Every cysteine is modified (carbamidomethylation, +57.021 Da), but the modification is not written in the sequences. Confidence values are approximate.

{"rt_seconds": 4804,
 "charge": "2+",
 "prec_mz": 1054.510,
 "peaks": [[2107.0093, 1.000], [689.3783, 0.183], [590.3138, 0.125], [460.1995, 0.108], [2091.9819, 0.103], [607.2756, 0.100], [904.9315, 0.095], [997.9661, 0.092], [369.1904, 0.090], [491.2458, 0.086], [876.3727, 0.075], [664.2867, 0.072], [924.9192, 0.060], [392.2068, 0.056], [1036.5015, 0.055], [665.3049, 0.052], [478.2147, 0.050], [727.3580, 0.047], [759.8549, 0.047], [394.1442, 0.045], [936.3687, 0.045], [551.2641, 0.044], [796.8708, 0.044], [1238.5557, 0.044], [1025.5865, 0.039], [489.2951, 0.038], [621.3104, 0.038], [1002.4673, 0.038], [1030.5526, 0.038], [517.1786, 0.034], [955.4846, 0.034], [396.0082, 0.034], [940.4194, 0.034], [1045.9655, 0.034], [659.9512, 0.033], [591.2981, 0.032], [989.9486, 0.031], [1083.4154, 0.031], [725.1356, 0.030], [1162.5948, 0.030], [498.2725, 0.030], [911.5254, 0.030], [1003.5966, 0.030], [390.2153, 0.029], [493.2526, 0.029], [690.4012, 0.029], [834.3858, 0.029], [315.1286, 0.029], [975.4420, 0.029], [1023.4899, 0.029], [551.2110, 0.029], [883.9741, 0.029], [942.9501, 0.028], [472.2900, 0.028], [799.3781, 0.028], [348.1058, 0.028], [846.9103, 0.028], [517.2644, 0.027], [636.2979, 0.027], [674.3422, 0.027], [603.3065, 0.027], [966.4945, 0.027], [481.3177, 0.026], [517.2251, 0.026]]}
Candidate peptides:
#1 IWCFGPDTTGANVVVDQTK | confident, 99%
Modifications: only the fixed ones | Elemental formula: C93H142N24O30S | Share of listed intensity explained: 27% | Bonds covered: 11 of 18 | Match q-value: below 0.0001 | Source protein: Elongation factor 2 (eft201, O14460) | Species: Schizosaccharomyces pombe | Neutral mass: 2107.005 Da | Residues whose order the peaks leave open: G10-V13, D16-K19
Ion assignments: 460.1995 is b3, 491.2458 is y4, 551.2110 is internal-WCFG, 590.3138 is y5, 607.2756 is b4, 636.2979 is a5, 664.2867 is b5, 674.3422 is y13²⁺, 689.3783 is y6, 876.3727 is b7, 904.9315 is y17²⁺, 997.9661 is y18²⁺, 1030.5526 is y10

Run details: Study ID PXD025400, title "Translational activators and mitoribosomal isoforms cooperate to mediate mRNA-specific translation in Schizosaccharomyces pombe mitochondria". The sample comes from Schizosaccharomyces pombe 927. Sample conditions: material: mitochondria; extract: anti-cMyc immunoprecipitate. Digestion was done with trypsin. Mass spectrometer: timsTOF Pro.